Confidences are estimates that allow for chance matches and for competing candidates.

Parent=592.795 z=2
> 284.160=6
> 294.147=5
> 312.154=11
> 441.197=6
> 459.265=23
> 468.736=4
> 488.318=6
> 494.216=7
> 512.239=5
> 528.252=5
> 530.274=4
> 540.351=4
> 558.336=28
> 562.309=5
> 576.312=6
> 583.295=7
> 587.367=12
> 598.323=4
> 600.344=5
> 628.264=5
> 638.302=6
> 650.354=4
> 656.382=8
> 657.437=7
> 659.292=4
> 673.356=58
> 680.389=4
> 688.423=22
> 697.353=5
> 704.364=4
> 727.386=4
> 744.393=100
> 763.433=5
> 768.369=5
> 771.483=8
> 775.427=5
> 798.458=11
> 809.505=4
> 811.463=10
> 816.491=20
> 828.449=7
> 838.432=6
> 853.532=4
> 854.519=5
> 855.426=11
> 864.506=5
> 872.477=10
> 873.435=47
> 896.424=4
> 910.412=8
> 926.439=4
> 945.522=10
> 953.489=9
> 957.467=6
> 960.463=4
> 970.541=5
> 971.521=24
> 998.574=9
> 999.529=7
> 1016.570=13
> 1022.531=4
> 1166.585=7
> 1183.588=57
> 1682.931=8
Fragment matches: a3 = 284.160, b3-18 = 294.147, b3 = 312.154, b4 = 441.197, y4 = 459.265, b5-18 = 494.216, b5 = 512.239, y5 = 558.336, y6 = 673.356, y7-17 = 727.386, y7 = 744.393, y8-18 = 855.426, y8 = 873.435
Assignment: (-17.03)-QTVEADVNGLR [secure, 99%]
Mods: cyclisation to pyroglutamate on the N-terminus; Chemical formula: C49H81N15O19; Calculated monoisotopic mass: 1183.5833 Da; Explained intensity: 43%; Precursor neutral mass: 1183.575 Da; Stretches of unproven order: Q1-V3, N8-R11

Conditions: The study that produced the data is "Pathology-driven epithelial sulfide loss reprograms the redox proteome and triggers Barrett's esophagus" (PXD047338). The sample under study is from Homo sapiens. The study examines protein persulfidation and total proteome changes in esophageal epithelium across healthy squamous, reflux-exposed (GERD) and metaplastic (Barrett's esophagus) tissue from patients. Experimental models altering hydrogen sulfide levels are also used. Recorded for this sample: material: esophageal biopsy. The protein sample was treated with trypsin for digestion. The measurements were made on timsTOF Pro 2.